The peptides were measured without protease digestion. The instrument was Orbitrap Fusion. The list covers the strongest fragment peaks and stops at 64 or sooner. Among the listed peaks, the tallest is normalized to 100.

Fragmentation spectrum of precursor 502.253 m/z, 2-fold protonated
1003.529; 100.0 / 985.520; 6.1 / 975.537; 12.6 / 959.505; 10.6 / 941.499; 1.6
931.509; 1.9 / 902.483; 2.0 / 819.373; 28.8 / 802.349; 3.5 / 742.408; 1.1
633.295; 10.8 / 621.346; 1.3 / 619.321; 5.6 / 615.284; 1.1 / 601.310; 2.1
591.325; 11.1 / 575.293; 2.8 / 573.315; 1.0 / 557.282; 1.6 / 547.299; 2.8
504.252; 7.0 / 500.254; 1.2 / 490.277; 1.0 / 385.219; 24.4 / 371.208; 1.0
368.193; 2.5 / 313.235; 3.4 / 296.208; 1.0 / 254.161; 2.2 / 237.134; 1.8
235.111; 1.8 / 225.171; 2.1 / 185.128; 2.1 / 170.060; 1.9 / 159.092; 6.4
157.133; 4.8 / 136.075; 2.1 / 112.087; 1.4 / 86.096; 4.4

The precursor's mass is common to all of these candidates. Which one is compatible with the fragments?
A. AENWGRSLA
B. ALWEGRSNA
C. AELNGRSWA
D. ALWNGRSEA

(B)

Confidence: almost certain
Fragment assignments: 504.252 -> y5 | 633.295 -> y6 | 819.373 -> y7 | 185.128 -> b2 | 371.208 -> b3 | 500.254 -> b4 | 615.284 -> y6-H2O | 802.349 -> y7-NH3 | 157.133 -> a2 | 86.096 -> L/I immonium | 112.087 -> R-NH3 immonium | 159.092 -> W immonium